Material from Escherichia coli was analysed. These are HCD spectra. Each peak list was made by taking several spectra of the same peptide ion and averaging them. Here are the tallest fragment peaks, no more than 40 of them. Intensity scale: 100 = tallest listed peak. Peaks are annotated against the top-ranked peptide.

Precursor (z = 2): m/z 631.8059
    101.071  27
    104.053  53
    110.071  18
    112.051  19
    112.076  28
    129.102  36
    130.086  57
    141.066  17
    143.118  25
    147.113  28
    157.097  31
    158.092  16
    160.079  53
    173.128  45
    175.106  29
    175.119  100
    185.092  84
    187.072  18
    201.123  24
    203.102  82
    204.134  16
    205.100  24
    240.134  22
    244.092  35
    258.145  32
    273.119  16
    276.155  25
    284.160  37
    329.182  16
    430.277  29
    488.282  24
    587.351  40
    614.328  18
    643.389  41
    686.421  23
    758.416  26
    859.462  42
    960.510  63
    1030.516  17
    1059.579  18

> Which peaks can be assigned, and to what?
104.053 is Imm-M, 158.092 is y1-NH3, 175.119 is y1, 205.100 is a2, 273.119 is y2-NH3, 488.282 is y4, 587.351 is y5, 686.421 is y6, 1030.516 is y9

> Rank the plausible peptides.
MTDNDVVVVDR, very strong, 99%

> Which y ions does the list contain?
y1, y4, y5, y6 and y9.

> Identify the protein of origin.
Biodegradative arginine decarboxylase (adiA, P28629), residues 242 to 252.

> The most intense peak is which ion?
The signal at m/z 175.119 is annotated y1: the last residue (R), charge 1+.